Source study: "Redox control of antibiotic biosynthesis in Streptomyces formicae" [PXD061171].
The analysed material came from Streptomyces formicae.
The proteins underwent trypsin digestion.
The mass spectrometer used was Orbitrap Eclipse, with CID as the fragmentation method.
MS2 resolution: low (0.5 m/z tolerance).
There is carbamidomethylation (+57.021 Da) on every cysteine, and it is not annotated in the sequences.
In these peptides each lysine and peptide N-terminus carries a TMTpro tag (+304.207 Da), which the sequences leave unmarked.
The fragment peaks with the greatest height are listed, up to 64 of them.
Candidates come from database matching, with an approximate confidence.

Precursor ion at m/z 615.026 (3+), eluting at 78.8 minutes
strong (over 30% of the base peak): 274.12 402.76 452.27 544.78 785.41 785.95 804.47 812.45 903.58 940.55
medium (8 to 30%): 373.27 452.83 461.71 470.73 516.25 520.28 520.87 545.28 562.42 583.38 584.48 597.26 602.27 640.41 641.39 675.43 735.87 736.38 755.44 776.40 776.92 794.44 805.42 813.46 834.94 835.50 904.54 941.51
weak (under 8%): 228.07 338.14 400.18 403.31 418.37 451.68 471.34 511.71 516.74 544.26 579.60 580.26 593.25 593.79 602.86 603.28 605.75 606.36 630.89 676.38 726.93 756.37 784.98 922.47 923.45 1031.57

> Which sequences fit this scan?
1. IGSLEVQGDGPLVVR (prob. 0.99)

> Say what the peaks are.
274.12: y2, 373.27: y3, 402.76: b5^2, 418.37: b1, 452.27: b6^2, 461.71: y9-18^2, 470.73: y9^2, 516.25: b7^2, 520.28: y10^2, 544.26: b3-18, 544.78: b8^2, 562.42: b3, 583.38: y5, 584.48: y5 M+1, 602.27: b9^2, 630.89: b10^2, 640.41: y6, 675.43: b4, 676.38: b4 M+1, 726.93: b12-18^2, 735.87: b12^2, 755.44: y7, 756.37: y7 M+1, 776.40: b13-18^2 or a5, 785.41: b13^2, 794.44: y8-18, 804.47: b5, 805.42: b5 M+1, 812.45: y8, 813.46: y8 M+1, 834.94: b14^2, 903.58: b6, 904.54: b6 M+1, 922.47: y9-18, 940.55: y9, 941.51: y9 M+1, 1031.57: b7

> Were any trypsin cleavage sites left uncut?
No site was missed.

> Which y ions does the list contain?
y2, y3, y5, y6, y7, y8, y9 and y10.

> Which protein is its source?
Ribosome hibernation promoting factor (hpf, A0A291Q904), residues 144 to 158.